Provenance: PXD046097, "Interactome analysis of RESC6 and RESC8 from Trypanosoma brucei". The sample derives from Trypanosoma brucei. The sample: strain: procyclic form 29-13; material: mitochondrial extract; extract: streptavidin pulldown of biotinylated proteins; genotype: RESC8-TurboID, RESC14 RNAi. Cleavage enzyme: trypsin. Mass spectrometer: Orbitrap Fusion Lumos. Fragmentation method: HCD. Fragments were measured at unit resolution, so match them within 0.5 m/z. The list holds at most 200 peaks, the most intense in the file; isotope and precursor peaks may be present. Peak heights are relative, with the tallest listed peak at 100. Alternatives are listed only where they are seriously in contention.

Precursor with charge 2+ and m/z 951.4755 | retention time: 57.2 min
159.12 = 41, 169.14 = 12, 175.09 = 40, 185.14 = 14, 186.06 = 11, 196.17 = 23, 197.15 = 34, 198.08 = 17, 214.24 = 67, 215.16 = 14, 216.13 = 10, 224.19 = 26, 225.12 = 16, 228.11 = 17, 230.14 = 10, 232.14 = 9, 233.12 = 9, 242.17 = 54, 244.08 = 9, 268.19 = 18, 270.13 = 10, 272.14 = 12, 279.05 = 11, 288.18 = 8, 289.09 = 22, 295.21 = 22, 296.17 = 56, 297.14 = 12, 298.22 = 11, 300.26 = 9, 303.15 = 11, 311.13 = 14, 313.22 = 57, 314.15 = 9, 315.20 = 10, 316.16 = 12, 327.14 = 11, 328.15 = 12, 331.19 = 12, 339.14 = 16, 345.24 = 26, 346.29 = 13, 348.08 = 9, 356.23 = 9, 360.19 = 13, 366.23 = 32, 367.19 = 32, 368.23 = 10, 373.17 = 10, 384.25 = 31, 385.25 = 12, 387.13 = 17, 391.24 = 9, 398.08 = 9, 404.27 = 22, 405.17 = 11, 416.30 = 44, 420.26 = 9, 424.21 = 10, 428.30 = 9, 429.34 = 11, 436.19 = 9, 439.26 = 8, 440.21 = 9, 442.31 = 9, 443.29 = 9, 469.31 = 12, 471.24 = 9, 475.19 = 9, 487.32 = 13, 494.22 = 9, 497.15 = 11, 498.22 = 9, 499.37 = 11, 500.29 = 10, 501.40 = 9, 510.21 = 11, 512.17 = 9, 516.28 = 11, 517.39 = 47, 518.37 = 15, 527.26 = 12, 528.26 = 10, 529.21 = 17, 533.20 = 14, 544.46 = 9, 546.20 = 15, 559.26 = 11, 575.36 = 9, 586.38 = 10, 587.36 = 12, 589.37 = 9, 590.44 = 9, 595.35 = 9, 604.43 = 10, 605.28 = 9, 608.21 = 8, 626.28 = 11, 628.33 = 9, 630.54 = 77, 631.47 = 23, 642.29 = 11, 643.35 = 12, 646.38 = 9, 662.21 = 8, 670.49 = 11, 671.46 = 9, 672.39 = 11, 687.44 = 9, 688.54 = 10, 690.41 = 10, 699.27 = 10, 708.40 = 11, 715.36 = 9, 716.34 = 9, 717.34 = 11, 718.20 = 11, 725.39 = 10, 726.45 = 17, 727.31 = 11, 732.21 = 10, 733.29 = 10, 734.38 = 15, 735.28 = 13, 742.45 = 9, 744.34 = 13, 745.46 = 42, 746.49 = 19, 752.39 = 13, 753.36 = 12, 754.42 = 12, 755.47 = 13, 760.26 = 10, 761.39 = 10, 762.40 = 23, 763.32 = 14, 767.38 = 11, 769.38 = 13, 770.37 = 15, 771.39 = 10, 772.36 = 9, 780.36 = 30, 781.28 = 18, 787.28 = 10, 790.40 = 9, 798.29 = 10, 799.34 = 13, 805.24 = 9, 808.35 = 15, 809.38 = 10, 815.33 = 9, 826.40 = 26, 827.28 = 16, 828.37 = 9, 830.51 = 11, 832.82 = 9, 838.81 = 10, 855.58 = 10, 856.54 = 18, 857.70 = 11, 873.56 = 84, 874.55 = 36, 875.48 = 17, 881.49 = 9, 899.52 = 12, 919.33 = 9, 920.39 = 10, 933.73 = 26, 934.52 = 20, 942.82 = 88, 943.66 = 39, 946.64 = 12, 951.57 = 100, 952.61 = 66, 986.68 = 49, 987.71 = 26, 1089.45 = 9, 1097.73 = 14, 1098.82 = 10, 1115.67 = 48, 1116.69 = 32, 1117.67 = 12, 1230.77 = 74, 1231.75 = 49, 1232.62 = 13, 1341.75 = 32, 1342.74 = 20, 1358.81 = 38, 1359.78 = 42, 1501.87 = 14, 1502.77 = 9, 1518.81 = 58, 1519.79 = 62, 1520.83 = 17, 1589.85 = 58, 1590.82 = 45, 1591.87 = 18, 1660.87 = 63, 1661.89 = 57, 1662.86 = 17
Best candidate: QLAAC[Carbamidomethyl]QDEIQDLTAGLR
Est. probability: 99%
PTMs: carbamidomethylation on C5
Intensity explained: 44%
Bonds covered: 15 of 16
Protein match: Dynein heavy chain, putative (Tb04.5E12.710, Q580B5)
Residues: 3216-3232
Protein's organism: Trypanosoma brucei
Peaks accounted for: {"175.09": "y1", "288.18": "y2", "345.24": "y3", "416.30": "y4", "517.39": "y5", "630.54": "y6", "745.46": "y7", "873.56": "y8", "986.68": "y9", "1115.67": "y10", "1230.77": "y11", "1358.81": "y12", "1518.81": "y13", "1589.85": "y14", "1660.87": "y15", "242.17": "b2", "313.22": "b3", "384.25": "b4", "672.39": "b6", "499.37": "y5-H2O", "855.58": "y8-H2O", "856.54": "y8-NH3", "224.19": "b2-H2O", "295.21": "b3-H2O", "296.17": "b3-NH3", "366.23": "b4-H2O", "367.19": "b4-NH3", "527.26": "b5-NH3", "769.38": "b7-H2O", "770.37": "b7-NH3", "214.24": "a2", "942.82": "p-H2O++", "368.23": "b4-NH3 isotope", "518.37": "y5 isotope", "631.47": "y6 isotope", "746.49": "y7 isotope", "857.70": "y8-NH3 isotope", "874.55": "y8 isotope", "987.71": "y9 isotope", "1116.69": "y10 isotope", "1231.75": "y11 isotope", "1519.79": "y13 isotope", "1590.82": "y14 isotope", "1661.89": "y15 isotope"}